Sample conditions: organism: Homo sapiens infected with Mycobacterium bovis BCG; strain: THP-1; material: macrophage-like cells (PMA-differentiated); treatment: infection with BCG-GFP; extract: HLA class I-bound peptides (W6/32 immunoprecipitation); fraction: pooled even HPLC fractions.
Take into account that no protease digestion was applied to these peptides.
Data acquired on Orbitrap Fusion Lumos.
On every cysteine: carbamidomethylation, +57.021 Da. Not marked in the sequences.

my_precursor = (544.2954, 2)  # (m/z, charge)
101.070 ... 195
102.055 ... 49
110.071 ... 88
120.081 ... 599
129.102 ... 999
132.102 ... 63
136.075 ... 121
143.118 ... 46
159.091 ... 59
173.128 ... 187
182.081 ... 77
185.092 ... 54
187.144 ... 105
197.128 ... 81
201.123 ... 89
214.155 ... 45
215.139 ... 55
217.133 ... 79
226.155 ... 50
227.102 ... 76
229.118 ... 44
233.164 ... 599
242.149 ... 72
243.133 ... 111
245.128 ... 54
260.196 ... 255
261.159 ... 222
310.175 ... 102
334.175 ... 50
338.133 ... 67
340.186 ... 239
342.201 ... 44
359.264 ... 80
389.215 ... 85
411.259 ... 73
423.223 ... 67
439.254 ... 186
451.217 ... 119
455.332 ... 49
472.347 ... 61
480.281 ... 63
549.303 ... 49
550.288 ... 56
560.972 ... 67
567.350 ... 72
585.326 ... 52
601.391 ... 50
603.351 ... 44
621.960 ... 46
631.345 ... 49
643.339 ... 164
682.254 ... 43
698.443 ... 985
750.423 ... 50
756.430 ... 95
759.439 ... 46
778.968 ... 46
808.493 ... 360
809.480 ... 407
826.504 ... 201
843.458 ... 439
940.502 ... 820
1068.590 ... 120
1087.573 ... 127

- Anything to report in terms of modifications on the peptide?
  No reportable modification.

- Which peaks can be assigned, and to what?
  182.081: y1 +Y, 310.175: y2 +K, 480.281: y4 +GL, 643.339: y5 +Y, 756.430: y6 +I, 843.458: y7 +S, 940.502: y8 +P, 245.128: b2 +FP, 217.133: a2, 1087.573: p, 334.175: IYG internal, 631.345: PSIYGL internal, 120.081: F immonium, 136.075: Y immonium

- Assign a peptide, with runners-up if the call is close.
  FPSIYGLKY (prob. 99%)

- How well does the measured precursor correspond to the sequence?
  theoretical_mz=544.2948; error=+1.2 ppm.

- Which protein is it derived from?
  Zinc finger protein 512B (ZNF512B, Q96KM6, Homo sapiens), residues 116 to 124.

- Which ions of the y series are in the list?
  y1, y2, y4, y5, y6, y7 and y8.

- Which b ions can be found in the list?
  b2.